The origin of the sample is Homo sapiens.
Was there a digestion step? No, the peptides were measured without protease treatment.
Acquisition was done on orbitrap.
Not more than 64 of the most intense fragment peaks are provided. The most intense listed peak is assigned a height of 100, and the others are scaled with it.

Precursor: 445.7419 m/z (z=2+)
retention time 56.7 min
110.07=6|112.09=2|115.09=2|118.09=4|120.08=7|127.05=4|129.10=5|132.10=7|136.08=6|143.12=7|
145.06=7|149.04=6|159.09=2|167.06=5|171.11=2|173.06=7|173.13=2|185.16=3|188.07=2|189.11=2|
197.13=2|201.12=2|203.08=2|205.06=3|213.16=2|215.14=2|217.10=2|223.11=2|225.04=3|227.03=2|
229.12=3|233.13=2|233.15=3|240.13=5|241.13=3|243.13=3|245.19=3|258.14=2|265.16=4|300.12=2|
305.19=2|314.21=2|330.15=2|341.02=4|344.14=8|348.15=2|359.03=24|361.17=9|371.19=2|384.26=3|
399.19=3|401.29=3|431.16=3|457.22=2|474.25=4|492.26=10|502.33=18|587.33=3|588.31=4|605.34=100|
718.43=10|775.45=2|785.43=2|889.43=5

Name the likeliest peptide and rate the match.
DGLCTRLI 0.99

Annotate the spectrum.
605.34 y5, 502.33 y4, 718.43 y6, 361.17 internal CTR, 132.10 y1, 173.06 b2, 143.12 internal GL-CO, 145.06 a2, 474.25 internal LCTR, 588.31 y5-NH3, 587.33 y5-H2O, 401.29 y3, 384.26 y3-NH3, 205.06 internal CT, 245.19 y2, 775.45 y7, 217.10 internal LC, 258.14 a3, 171.11 internal GL, 112.09 immonium R-NH3, 189.11 internal LC-CO, 371.19 b7-H2O 2+